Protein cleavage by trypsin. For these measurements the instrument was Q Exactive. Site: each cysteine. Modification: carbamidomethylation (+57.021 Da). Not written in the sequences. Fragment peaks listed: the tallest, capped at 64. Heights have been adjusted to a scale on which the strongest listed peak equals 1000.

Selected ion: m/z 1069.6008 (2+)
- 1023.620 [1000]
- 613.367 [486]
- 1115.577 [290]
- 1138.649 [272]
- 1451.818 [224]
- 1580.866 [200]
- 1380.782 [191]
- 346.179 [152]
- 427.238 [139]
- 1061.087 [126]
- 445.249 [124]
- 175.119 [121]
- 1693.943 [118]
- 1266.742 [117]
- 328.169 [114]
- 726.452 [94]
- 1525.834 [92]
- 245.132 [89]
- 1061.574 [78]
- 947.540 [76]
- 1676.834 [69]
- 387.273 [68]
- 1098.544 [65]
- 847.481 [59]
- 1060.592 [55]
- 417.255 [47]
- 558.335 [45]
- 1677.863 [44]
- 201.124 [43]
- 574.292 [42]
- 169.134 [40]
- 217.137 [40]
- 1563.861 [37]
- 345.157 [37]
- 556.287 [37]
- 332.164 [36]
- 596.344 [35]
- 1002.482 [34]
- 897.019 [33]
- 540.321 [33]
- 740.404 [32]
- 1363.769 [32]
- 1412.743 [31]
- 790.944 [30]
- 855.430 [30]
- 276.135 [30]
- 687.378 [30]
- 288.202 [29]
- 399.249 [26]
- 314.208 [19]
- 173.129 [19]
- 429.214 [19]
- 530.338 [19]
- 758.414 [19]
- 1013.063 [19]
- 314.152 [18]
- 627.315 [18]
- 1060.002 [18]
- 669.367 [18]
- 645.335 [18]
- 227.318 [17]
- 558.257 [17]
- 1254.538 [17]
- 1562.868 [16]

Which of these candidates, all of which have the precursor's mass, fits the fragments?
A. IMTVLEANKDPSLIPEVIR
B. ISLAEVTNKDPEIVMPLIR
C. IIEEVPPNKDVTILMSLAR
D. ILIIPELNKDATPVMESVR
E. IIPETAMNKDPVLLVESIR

Answer: A
Matched ions (b and y): 26 for A, 7 for B, 2 for C, 2 for D and 3 for E.

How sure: 99%
Peak identities: y1 = 175.119, y2 = 288.202, y3 = 387.273, y5 = 613.367, y6 = 726.452, y9 = 1023.620, y10 = 1138.649, y11 = 1266.742, y12 = 1380.782, y13 = 1451.818, y14 = 1580.866, y14^2+ = 790.944, y15 = 1693.943, y15^2+ = 847.481, y16^2+ = 897.019, y17^2+ = 947.540, y18^2+ = 1013.063, b2 = 245.132, b3 = 346.179, b4 = 445.249, b5 = 558.335, b6 = 687.378, b7 = 758.414, b10 = 1115.577, b13 = 1412.743, b14 = 1525.834, y5-NH3 = 596.344, y12-NH3 = 1363.769, y14-H2O = 1562.868, y14-NH3 = 1563.861, b3-H2O = 328.169, b4-H2O = 427.238, b5-H2O = 540.321, b6-H2O = 669.367, b7-H2O = 740.404, b8-NH3 = 855.430, b10-NH3 = 1098.544, a2 = 217.137, a4 = 417.255, a5 = 530.338, precursor-H2O^2+ = 1060.592, precursor-NH3^2+ = 1061.087, int. TV-CO = 173.129, int. TV = 201.124, int. MTV-H2O = 314.152, int. TVL = 314.208, int. MTV = 332.164